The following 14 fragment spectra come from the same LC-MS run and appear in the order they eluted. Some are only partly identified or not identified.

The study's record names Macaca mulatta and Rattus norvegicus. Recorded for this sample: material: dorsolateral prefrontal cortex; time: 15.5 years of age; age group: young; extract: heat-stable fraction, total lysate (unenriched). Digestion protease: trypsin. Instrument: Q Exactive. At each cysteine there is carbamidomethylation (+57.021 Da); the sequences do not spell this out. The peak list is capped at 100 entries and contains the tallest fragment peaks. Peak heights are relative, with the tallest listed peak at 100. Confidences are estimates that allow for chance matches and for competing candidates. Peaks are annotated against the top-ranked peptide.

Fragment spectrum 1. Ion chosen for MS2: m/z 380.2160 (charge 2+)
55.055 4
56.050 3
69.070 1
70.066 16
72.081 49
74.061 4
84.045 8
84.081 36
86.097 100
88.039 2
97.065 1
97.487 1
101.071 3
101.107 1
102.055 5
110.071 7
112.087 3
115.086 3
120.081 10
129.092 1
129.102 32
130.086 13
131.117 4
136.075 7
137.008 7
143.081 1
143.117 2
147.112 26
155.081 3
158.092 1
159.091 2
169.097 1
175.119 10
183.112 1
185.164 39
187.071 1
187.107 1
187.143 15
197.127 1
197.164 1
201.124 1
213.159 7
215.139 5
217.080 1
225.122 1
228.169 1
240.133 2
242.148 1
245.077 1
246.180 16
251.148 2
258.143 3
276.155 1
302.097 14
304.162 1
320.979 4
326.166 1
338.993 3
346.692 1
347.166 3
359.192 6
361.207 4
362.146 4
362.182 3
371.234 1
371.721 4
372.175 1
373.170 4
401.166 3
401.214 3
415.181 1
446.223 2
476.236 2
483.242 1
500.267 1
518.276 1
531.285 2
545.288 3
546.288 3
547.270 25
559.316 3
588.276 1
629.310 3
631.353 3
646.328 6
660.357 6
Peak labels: 72.081 [immonium V] | 84.045 [immonium E-H2O] | 84.081 [immonium K-NH3] | 86.097 [immonium L/I] | 101.107 [immonium K] | 102.055 [immonium E] | 115.086 [int. AA-CO] | 129.102 [y1-H2O] | 130.086 [y1-NH3] | 143.081 [int. AA] | 147.112 [y1] | 185.164 [a2] | 213.159 [b2] | 258.143 [y2-H2O] | 276.155 [y2] | 401.166 [int. AAEE] | 476.236 [y4] | 547.270 [y5] | 660.357 [y6]
Leading candidate: VIAAEEK (prob. 0.25) / VLAAEEK (prob. 0.25) / VLEDVGK (prob. 0.10)

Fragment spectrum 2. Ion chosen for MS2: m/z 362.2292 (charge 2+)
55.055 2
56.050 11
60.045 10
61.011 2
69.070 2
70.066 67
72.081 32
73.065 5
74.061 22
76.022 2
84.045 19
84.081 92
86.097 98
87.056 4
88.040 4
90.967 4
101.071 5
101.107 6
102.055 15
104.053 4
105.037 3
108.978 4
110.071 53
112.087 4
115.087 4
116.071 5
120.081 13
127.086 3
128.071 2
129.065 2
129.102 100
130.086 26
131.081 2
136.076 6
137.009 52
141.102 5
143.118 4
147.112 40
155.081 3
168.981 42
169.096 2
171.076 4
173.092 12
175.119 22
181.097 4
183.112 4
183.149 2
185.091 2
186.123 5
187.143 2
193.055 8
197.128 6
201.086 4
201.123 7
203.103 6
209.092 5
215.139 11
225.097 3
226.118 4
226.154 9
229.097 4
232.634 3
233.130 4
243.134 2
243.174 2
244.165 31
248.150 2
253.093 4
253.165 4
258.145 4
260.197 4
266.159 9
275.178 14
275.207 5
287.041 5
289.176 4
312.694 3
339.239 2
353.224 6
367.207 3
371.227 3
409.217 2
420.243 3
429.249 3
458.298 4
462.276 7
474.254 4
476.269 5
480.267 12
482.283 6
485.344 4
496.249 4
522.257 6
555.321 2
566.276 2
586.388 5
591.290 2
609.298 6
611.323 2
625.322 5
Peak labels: none
Leading candidate: no peptide assigned

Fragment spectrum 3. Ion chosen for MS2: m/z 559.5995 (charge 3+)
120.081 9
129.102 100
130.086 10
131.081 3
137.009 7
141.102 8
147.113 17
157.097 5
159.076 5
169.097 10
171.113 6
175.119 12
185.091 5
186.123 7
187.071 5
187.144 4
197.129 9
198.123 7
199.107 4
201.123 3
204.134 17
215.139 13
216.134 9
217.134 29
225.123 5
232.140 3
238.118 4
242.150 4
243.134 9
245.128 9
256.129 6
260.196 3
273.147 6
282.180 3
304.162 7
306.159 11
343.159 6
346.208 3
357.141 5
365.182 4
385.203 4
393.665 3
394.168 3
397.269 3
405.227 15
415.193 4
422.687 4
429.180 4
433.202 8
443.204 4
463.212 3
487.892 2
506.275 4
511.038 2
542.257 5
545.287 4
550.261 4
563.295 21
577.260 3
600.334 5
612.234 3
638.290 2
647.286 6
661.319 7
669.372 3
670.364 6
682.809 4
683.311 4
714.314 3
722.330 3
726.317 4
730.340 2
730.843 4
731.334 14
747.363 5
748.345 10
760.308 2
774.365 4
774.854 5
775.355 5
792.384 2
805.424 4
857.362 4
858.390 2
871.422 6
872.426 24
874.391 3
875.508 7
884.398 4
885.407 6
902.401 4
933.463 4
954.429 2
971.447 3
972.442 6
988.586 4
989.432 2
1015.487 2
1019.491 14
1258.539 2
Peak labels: none
Leading candidate: unidentified

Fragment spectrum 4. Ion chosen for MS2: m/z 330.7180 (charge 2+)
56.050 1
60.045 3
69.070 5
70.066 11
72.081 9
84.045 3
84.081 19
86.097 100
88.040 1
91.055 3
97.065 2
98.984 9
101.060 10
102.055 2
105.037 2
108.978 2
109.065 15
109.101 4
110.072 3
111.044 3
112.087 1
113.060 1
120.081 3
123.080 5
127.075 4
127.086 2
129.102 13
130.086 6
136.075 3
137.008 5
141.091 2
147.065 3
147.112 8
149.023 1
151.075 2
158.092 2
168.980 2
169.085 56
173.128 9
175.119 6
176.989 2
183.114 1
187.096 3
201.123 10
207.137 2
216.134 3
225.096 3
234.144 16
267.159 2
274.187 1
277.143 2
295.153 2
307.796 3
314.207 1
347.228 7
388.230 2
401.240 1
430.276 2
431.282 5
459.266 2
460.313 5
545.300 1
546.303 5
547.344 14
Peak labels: none
Leading candidate: unassigned

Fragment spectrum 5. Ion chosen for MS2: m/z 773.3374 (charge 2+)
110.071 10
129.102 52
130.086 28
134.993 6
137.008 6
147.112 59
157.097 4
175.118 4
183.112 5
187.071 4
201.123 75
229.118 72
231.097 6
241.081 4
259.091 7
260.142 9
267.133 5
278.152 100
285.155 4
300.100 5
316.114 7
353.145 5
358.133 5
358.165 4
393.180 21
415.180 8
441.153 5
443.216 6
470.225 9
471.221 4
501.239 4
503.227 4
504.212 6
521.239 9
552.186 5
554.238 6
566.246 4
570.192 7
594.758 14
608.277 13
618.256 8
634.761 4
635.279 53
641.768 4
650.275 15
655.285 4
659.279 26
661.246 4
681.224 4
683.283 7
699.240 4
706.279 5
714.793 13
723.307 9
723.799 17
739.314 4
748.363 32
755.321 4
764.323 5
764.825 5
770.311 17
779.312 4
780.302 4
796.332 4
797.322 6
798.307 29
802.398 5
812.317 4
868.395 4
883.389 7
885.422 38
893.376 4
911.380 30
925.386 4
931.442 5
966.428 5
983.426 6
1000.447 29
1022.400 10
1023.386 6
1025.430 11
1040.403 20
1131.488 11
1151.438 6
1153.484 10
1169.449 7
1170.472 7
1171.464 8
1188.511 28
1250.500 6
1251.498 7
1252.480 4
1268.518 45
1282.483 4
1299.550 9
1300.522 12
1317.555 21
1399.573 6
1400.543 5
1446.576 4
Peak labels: none
Leading candidate: no confident match

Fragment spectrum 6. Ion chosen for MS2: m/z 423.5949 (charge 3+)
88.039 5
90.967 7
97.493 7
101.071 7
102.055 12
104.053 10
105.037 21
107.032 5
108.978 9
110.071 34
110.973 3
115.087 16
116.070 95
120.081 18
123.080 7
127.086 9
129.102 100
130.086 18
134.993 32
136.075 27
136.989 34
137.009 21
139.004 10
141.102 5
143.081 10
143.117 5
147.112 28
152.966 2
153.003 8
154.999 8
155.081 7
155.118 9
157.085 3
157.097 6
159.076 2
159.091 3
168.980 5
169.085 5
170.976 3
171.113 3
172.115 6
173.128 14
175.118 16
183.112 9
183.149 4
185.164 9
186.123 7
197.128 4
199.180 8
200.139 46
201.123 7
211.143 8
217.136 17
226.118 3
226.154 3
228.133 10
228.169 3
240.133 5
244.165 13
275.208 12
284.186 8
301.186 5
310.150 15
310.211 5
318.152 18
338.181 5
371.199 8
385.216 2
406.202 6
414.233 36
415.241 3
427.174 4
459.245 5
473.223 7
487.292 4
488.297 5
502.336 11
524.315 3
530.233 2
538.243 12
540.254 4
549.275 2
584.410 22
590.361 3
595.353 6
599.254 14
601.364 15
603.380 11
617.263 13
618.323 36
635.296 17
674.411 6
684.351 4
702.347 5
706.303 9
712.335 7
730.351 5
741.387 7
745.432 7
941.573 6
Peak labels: 115.087 [a2] | 129.102 [y1-H2O] | 130.086 [y1-NH3] | 143.081 [b2] | 147.112 [y1] | 275.208 [y2] | 385.216 [b5] | 502.336 [y5] | 590.361 [y13-H2O^2] | 595.353 [b7] | 603.380 [y6] | 674.411 [y7] | 941.573 [y10]
Leading candidate: AAGKGPLATGGIKK (prob. 0.90)
Mods: none
Matched intensity: 19%

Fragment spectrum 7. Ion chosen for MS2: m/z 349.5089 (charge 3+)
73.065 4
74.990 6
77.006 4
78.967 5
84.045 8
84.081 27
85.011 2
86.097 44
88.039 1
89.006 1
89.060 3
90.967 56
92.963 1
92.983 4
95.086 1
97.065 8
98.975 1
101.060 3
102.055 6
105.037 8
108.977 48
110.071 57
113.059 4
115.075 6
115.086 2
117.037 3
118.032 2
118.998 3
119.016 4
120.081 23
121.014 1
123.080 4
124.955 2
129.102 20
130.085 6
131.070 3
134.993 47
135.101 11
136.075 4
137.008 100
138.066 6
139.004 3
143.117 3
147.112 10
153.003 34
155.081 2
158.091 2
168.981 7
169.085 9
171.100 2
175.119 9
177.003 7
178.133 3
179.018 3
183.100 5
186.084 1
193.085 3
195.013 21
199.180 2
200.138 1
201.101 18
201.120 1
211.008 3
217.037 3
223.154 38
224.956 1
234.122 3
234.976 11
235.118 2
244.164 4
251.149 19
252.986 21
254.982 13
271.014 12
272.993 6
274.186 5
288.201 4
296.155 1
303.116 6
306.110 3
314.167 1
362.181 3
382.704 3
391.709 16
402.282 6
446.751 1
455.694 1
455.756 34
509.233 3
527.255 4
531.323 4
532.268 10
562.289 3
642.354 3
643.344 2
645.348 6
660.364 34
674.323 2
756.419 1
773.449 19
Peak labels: none
Leading candidate: none found

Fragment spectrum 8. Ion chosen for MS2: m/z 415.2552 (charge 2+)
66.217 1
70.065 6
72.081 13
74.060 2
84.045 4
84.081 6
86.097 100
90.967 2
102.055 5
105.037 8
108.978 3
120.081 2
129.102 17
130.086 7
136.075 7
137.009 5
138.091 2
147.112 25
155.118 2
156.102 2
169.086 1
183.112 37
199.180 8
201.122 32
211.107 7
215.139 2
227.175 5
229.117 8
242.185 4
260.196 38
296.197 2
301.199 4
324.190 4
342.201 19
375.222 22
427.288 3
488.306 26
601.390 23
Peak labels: 72.081 [immonium V] | 84.045 [immonium E-H2O] | 84.081 [immonium K-NH3] | 86.097 [immonium L/I] | 102.055 [a1] | 129.102 [y1-H2O] | 130.086 [y1-NH3] | 147.112 [y1] | 199.180 [int. LL-CO] | 201.122 [a2] | 211.107 [b2-H2O] | 227.175 [int. LL] | 229.117 [b2] | 242.185 [y2-H2O] | 260.196 [y2] | 301.199 [y5^2] | 324.190 [b3-H2O] | 342.201 [b3] | 375.222 [y3] | 488.306 [y4] | 601.390 [y5]
Leading candidate: EVLLDIK (prob. 0.85)
Mods: none
Matched intensity: 81%

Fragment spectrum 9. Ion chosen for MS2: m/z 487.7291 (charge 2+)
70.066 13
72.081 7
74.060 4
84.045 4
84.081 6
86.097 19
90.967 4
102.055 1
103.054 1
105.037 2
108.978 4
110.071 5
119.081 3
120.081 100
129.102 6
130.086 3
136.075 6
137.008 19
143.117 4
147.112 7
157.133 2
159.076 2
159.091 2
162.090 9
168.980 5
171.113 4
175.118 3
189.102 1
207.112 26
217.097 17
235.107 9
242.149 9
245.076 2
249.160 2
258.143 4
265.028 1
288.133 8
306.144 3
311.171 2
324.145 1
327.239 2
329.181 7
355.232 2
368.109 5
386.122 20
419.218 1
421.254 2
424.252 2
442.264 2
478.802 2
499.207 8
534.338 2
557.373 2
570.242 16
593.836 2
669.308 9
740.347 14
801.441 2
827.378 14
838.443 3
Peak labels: none
Leading candidate: unassigned

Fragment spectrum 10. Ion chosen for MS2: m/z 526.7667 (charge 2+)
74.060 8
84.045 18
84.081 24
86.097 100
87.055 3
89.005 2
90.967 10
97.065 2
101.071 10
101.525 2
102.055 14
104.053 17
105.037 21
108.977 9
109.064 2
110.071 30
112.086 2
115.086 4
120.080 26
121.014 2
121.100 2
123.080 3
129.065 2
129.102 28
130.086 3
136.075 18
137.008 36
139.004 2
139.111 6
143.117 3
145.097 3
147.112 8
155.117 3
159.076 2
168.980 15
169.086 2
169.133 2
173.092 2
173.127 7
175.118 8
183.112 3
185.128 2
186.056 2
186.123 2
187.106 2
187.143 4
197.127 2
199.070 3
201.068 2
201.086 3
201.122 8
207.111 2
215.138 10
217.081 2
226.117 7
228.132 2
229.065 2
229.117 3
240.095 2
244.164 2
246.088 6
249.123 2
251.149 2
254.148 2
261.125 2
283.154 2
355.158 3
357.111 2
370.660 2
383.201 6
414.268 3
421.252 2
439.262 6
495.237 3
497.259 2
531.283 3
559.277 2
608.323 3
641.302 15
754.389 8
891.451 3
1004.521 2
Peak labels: none
Leading candidate: not identified

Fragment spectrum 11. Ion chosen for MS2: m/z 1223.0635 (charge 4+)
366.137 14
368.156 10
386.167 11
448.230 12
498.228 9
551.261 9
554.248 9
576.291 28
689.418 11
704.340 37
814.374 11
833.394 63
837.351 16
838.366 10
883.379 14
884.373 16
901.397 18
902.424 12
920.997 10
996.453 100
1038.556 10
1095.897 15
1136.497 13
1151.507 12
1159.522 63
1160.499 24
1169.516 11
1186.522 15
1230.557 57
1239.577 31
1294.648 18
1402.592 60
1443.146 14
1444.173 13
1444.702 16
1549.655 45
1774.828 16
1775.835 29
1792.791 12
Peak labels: none
Leading candidate: no confident match

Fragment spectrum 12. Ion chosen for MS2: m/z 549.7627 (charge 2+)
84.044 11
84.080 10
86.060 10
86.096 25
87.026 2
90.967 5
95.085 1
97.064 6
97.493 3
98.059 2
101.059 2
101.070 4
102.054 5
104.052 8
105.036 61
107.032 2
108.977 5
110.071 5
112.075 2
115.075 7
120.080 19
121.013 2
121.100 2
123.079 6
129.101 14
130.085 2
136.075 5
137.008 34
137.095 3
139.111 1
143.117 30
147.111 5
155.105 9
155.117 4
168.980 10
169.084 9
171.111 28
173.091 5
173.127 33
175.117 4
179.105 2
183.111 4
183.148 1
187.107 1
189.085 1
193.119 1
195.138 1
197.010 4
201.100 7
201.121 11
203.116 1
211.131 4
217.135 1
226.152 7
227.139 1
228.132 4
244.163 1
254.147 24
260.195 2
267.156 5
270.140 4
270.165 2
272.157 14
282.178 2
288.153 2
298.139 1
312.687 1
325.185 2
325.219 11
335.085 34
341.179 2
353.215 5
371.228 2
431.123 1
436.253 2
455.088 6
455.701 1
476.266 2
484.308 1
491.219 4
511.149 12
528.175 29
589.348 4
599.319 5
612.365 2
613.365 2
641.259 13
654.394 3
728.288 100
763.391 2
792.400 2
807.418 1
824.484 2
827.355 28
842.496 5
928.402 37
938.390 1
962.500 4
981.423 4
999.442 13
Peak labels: 86.096 [immonium L/I] | 173.127 [a2] | 175.117 [y1] | 183.111 [b2-H2O] | 201.121 [b2] | 244.163 [a3] | 254.147 [b3-H2O] | 272.157 [b3] | 353.215 [b4-H2O] | 371.228 [b4] | 484.308 [b5] | 728.288 [y6] | 827.355 [y7]
Leading candidate: TVAVITS[+79.9663]DGR (prob. 0.25) / TVAVIT[+79.9663]SDGR (prob. 0.15)
The fragments leave the site open.

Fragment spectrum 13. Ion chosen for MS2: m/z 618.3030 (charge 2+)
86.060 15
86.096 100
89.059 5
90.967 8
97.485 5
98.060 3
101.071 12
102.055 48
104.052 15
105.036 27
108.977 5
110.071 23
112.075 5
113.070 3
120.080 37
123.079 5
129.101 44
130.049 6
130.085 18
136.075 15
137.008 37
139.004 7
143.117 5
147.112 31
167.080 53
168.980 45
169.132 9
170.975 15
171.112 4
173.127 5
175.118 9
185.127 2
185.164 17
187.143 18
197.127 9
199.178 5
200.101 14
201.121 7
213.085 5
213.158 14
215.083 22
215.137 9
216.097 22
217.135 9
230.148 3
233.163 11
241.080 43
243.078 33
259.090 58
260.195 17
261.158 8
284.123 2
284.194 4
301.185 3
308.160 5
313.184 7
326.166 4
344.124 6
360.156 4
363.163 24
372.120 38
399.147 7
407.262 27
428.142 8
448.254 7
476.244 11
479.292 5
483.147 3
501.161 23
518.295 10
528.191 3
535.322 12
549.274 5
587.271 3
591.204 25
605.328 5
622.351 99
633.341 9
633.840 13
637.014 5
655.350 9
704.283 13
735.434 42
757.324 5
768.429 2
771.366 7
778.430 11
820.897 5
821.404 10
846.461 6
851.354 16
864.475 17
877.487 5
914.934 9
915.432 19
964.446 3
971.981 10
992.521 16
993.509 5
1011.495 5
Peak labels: none
Leading candidate: unknown

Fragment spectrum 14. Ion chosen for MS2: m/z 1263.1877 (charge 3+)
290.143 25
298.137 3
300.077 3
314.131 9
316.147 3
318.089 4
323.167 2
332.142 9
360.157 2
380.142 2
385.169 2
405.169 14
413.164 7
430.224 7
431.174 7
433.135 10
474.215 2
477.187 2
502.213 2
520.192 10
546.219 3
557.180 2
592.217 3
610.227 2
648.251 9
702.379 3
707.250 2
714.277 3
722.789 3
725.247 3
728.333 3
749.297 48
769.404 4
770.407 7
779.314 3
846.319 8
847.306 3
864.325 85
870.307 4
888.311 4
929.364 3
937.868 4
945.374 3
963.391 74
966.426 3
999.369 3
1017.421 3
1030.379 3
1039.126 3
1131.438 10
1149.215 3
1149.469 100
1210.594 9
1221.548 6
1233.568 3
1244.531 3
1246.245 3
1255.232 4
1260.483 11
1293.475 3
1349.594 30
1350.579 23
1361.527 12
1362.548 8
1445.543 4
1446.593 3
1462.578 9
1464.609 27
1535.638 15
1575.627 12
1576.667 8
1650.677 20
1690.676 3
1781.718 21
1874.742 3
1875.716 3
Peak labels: none
Leading candidate: unidentified
Seems to contain ions of: TETYDDYKDETTIDDSIMDADSLWVDTQDDDR (3+, m/z 1262.86): 1260.483 [b10] | 1349.594 [y11] | 1462.578 [b12] | 1650.677 [y14] | 1781.718 [y15]